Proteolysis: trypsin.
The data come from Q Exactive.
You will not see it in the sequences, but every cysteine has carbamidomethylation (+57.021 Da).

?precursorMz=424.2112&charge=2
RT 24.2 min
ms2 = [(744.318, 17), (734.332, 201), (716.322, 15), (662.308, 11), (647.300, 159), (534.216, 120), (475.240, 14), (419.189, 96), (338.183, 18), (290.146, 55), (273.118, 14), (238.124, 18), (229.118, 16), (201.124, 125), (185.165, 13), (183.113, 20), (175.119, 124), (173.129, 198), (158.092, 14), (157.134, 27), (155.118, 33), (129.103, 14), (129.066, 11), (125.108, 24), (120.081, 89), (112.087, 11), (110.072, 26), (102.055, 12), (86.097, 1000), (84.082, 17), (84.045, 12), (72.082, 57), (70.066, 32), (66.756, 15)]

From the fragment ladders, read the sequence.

Neutral mass 846.408 Da (precursor m/z 424.2112, 2+).

y ions read from the C-terminal end; the starting point is water plus a proton (19.018):
y1 175.119: +156.101 = R
y2 290.146: +115.027 = D
y3 419.189: +129.043 = E
y4 534.216: +115.027 = D
y5 647.300: +113.084 = L/I
y6 734.332: +87.032 = S
MH+ exceeds the last y ion by 113.08, corresponding to L/I

Peptide: LSLDEDR | calculated mass: 846.408 Da. The steps do not tell L from I, so the letters chosen there are not shown by the ladders.

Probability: 0.99
Interpreted peaks: 84.045 imm. E-H2O | 86.097 imm. L/I | 102.055 imm. E | 112.087 imm. R-NH3 | 158.092 y(1)-NH3 | 173.129 a(2) | 175.119 y(1) | 183.113 b(2)-H2O | 201.124 b(2) | 229.118 internal-LD | 273.118 y(2)-NH3 | 290.146 y(2) | 419.189 y(3) | 534.216 y(4) | 647.300 y(5) | 716.322 y(6)-H2O | 734.332 y(6)